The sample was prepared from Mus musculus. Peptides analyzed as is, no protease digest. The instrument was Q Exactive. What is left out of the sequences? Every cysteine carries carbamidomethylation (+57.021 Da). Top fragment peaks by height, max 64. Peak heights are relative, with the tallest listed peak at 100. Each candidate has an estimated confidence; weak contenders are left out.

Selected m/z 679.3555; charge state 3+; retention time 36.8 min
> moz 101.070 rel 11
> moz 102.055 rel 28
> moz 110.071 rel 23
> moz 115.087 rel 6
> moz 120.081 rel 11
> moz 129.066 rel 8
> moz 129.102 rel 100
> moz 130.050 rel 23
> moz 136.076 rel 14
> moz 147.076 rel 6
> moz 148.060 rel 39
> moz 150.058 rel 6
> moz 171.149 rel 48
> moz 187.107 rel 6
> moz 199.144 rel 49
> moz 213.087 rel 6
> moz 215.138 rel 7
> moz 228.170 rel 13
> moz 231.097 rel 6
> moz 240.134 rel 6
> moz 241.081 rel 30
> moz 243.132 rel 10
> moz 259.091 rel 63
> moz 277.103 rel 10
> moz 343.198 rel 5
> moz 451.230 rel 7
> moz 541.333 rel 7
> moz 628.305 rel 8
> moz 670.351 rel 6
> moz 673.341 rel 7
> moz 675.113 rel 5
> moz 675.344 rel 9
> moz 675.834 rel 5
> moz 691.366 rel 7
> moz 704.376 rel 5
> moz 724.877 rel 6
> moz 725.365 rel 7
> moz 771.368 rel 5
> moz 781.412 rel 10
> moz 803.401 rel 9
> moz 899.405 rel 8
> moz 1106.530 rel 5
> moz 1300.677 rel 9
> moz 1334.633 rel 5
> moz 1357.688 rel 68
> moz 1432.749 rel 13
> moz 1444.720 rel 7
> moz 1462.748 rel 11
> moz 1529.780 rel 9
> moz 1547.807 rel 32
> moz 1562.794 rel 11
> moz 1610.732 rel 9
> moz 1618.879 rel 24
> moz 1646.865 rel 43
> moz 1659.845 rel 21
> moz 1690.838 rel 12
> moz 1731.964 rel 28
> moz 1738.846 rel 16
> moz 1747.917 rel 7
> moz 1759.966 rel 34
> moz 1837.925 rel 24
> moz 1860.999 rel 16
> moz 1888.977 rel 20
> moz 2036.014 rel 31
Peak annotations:
148.060,y1
277.103,y2
803.401,y7
1610.732,y14
1738.846,y15
1837.925,y16
199.144,b2
541.333,b5
1547.807,b14
1646.865,b15
1759.966,b16
1888.977,b17
130.050,y1-H2O
259.091,y2-H2O
1529.780,b14-H2O
171.149,a2
1618.879,a15
1731.964,a16
1860.999,a17
673.341,precursor-H2O+++
215.138,IE-CO internal
228.170,VK internal
243.132,IE internal
343.198,VKD internal
101.070,immonium Q
102.055,immonium E
136.076,immonium Y
Possible identities:
1. VVVKDYGKESQAKDVIEE (99%)
Mods: none; Formula: C89H146N22O32; Error: -1.3 ppm; Explained intensity: 54%; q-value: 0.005; From protein: Small ribosomal subunit protein eS12 (Rps12, P63323); Location: 109-126; Neutral mass: 2035.045 Da; Order not shown by the fragments: Y6-Q11, A12-D14